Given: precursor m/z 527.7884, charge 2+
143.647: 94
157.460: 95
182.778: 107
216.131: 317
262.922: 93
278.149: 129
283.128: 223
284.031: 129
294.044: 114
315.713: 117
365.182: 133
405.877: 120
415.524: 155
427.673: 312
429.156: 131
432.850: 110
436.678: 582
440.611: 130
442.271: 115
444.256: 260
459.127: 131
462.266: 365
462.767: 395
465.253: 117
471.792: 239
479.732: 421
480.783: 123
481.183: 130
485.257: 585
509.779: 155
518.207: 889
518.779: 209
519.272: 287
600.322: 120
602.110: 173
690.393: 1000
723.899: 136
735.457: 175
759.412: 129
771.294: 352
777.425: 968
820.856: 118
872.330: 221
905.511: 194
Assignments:
ion	m/z
y2	278.149
y3	365.182
b4	444.256
b6	690.393
b7	777.425
b8	905.511
b7-H2O	759.412
precursor-H2O++	518.779
precursor-NH3++	519.272
internal FVSK	462.266
Best match: SIRSFVSKM (0.98)
Modifications: none | Theoretical neutral mass: 1053.5641 Da | Share of listed intensity explained: 33% | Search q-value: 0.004 | Protein: Trafficking protein particle complex subunit 1 (TRAPPC1, Q9Y5R8) | Location: 44-52 | Protein's organism: Homo sapiens

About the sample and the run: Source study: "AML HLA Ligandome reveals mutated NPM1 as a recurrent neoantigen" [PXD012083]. The sample analysed here came from Homo sapiens. The peptides went into the measurement without being digested by a protease. Ions fragmented via CID.